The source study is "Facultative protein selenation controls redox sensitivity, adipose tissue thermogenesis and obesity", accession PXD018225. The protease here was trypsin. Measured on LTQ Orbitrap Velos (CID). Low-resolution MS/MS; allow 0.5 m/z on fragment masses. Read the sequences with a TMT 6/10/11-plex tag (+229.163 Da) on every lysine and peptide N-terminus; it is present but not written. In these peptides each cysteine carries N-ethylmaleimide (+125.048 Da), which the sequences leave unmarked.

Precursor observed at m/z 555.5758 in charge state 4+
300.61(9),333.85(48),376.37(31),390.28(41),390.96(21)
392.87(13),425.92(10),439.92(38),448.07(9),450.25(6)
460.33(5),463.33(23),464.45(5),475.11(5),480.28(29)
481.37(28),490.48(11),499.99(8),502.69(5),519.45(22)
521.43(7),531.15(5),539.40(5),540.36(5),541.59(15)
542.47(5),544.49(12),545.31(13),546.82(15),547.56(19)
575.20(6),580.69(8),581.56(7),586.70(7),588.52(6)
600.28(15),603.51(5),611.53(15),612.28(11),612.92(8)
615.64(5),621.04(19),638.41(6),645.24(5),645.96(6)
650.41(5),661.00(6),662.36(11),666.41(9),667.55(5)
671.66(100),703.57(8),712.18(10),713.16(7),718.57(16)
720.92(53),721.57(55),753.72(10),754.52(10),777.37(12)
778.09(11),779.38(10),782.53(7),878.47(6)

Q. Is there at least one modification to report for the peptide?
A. No modifications to list.

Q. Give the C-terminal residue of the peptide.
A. Residue: lysine (K).

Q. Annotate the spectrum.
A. 376.37 y1+ +K; 463.33 y2+ +S; 600.28 y3+ +H; 392.87 y5++ +AL; 499.99 y7++ +VD; 621.04 y9++ +QN; 671.66 y10++ +T; 448.07 y10+++; 720.92 y11++ +V; 777.37 y12++ +L; 480.28 b2+ +LH; 666.41 b3+ +W; 779.38 b4+ +L; 390.28 b4++; 878.47 b5+ +V; 439.92 b5++; 490.48 b6++ +T; 611.53 b8++ +QN; 661.00 b9++ +V; 718.57 b10++ +D; 545.31 b7-H2O++; 638.41 a3+; 333.85 b3++ or y7+++; 464.45 y2+ isotope

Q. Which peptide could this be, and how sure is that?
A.
  LHWLVTQNVDALHSK, 0.99